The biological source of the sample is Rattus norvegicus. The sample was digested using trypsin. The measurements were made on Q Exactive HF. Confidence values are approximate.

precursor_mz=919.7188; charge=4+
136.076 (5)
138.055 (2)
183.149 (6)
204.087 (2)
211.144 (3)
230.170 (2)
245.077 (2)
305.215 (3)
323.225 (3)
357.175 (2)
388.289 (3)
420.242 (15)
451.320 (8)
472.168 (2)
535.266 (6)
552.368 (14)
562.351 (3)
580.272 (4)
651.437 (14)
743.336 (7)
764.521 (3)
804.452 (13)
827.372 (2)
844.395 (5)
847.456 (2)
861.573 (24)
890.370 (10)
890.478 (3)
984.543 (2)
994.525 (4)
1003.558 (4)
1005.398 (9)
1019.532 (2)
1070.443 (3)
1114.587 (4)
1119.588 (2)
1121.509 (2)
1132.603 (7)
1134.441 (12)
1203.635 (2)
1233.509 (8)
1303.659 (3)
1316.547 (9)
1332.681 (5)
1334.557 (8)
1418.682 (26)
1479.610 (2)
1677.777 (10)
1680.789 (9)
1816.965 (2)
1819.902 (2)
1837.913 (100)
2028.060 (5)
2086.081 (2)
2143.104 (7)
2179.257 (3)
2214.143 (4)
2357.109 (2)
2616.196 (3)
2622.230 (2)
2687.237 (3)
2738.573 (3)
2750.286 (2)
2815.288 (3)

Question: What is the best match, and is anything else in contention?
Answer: [+304.2071]-C[+57.0215]DYM[+15.9949]DEVTYGELEK[+304.2071]EEAQPIVTK[+304.2071]
Posterior probability: 98%

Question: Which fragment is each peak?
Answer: 136.076 -> imm. Y, 305.215 -> intact tag, 451.320 -> y1+, 552.368 -> y2+, 580.272 -> b2+, 651.437 -> y3+, 743.336 -> b3+, 764.521 -> y4+, 861.573 -> y5+, 890.370 -> b4+, 1005.398 -> b5+, 1070.443 -> b6-CH4SO+, 1134.441 -> b6+, 1233.509 -> b7+, 1316.547 -> b8-H2O+, 1334.557 -> b8+, 1479.610 -> b9-H2O+, 2179.257 -> y14+, 2616.196 -> b16+, 2687.237 -> b17+, 2815.288 -> b18+

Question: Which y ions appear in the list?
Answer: y1, y2, y3, y4, y5 and y14.

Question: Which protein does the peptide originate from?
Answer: Heterogeneous nuclear ribonucleoprotein U-like protein 2 (Hnrnpul2, A6HZV0), residues 613 to 635.

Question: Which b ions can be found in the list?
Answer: b2, b3, b4, b5, b6, b7, b8, b16, b17 and b18.